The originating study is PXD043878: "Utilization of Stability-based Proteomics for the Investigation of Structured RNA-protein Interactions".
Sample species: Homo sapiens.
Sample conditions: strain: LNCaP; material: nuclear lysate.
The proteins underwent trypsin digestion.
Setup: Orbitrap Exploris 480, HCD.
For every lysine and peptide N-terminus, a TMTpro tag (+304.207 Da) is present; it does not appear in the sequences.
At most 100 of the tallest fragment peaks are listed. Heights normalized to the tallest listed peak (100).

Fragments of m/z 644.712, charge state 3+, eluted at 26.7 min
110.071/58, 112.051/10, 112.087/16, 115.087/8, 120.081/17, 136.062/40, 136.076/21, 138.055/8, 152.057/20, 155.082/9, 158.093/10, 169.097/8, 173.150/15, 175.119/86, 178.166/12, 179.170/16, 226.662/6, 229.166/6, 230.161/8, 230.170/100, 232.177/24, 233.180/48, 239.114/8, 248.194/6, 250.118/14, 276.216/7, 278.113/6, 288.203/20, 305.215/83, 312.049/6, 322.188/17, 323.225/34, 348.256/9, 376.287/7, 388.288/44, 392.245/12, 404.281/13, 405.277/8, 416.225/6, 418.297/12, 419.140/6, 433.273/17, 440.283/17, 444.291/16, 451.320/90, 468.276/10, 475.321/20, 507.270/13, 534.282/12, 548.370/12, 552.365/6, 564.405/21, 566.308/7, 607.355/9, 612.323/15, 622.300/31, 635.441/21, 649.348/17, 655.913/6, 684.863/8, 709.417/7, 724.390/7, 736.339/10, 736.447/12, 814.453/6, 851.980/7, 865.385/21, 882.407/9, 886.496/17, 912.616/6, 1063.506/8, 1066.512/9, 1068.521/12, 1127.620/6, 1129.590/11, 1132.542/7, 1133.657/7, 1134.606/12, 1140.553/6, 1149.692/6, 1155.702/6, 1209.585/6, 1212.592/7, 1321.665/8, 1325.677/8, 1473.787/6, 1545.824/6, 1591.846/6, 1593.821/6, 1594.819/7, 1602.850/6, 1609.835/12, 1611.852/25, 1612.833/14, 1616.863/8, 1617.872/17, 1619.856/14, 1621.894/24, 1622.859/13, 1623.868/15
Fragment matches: 451.320: y1 +K, 564.405: y2 +L, 635.441: y3 +A, 655.913: y6(2+) +NEK, 392.245: b1 +S, 507.270: b2 +D, 622.300: b3 +D, 736.339: b4 +N, 865.385: b5 +E, 649.348: b6(2+) +K, 684.863: b7(2+) +A, 305.215: whole tag
Plausible peptides:
* SDDNEKALK: very high, 99%
Mods: only the fixed ones
Chemical formula: C65[13C]21H145N15[15N]6O27
Calculated monoisotopic mass: 1931.1145 Da
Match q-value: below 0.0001
From protein: Adenylate kinase 2, mitochondrial (AK2, P54819)
Residues: 176-184
Taxon: Homo sapiens